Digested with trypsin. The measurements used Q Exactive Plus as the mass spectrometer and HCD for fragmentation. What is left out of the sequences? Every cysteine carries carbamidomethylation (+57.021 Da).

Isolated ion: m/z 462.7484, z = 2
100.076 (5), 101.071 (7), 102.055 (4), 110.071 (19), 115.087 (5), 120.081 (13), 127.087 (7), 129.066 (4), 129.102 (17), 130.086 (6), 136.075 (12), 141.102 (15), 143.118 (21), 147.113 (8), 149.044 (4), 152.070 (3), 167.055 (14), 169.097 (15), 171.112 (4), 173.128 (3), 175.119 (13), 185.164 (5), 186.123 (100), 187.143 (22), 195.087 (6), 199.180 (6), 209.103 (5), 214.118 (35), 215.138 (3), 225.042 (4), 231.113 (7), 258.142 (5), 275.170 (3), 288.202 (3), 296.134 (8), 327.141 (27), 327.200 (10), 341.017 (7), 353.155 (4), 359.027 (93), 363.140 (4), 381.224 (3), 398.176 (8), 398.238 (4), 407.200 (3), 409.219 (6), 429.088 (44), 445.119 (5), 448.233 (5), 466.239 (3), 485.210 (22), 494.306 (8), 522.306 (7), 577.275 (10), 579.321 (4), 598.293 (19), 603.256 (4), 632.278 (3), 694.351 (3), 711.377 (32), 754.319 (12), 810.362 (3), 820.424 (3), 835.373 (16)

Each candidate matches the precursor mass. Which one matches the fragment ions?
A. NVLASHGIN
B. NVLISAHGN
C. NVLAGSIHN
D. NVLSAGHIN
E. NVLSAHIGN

Result: B, NVLISAHGN. b and y ions matched in the spectrum: 5 for A, 7 for B, 5 for C, 4 for D and 4 for E.

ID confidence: secure, 99%
Explained peaks:
- y3, 327.141
- y4, 398.176
- y5, 485.210
- y6, 598.293
- y7, 711.377
- b2, 214.118
- b3, 327.200
- y7-NH3, 694.351
- a2, 186.123
- internal-SAH, 296.134
- internal-SAHG, 353.155
- internal-ISAH, 409.219
- imm. H, 110.071